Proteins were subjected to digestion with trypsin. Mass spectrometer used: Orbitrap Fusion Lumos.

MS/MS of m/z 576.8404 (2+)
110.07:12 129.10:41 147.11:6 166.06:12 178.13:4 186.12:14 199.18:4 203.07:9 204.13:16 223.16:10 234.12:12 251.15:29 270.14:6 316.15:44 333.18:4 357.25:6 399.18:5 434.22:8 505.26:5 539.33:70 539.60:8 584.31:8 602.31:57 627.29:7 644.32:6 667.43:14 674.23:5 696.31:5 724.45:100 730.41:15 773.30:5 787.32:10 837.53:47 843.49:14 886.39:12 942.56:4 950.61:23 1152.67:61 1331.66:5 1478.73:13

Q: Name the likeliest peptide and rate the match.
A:
1) SDLLGKPLGPR (very high, 99%)

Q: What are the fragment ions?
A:
internal-GK 186.12
b2 203.07
b3 316.15
y5 539.33
y6 667.43
y7 724.45
y8 837.53
y9 950.61
p 1152.67

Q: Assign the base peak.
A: m/z 724.45: y7, the last 7 residues (GKPLGPR), charge 1+.